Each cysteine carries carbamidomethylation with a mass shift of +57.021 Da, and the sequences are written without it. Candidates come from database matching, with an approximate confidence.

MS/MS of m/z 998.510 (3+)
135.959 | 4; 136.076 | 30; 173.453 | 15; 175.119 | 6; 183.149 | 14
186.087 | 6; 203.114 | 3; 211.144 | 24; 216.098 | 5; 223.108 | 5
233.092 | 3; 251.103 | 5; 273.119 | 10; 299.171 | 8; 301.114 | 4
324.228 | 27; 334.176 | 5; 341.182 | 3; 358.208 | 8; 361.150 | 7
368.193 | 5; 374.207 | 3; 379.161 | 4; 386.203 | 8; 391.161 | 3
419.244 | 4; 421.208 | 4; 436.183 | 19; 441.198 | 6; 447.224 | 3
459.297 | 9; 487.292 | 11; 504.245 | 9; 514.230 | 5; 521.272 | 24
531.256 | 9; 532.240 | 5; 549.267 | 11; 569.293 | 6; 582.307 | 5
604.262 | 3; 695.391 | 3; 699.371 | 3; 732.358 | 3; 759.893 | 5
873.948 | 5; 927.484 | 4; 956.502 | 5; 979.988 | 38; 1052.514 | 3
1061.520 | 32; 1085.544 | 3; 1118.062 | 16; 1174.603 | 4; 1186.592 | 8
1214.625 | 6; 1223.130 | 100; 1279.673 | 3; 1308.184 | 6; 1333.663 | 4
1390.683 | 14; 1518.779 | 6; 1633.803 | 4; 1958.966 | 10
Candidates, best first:
- YSQGLPIIYPDLDKGFTENFLYMIR - very strong, 99%
Monoisotopic mass: 2992.5045 Da; Intensity explained: 88%; Bonds covered: 20 of 24; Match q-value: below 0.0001; Species: Sulfurospirillum multivorans; Observed mass: 2992.508 Da; Order taken from the database: Y1-S2, P10-D11, N19-F20, M23-I24
Fragment assignments: y20++ = 1223.13, y16++ = 979.99, y17++ = 1061.52, immonium Y = 136.08, internal LPI = 324.23, a5 = 521.27, internal LP = 211.14, b4 = 436.18, y18++ = 1118.06, y11 = 1390.68, internal LP-CO = 183.15, internal PIIY = 487.29, b5 = 549.27, internal SQG = 273.12, y16 = 1958.97, internal ENFL = 504.25, b5-H2O = 531.26, internal QGL = 299.17, y9 = 1186.59, internal SQGL = 386.20, b3-H2O = 361.15, y22++ = 1308.18, y12 = 1518.78, y20-NH3++ = 1214.63, internal PDLD = 441.20, internal QG = 186.09, internal PDLDK = 569.29, y1 = 175.12, internal SQ = 216.10, b2 = 251.10, y7 = 956.50, y14++ = 873.95, y12++ = 759.89, b5-NH3 = 532.24, a2 = 223.11, y4 = 582.31, b3 = 379.16, y13 = 1633.80, y19++ = 1174.60, y3 = 419.24, y10 = 1333.66, y5 = 695.39, y21++ = 1279.67, y8 = 1085.54, internal ENF = 391.16, b2-H2O = 233.09, y17-H2O++ = 1052.51, internal IYP = 374.21, internal PIIYPD = 699.37

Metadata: Species listed for the study: Sulfurospirillum multivorans and Sulfurospirillum cavolei NBRC 109482. The sample: material: cells; extract: crude extract, short SDS gel cleanup. Enzyme: trypsin. Instrument: Orbitrap Fusion, HCD.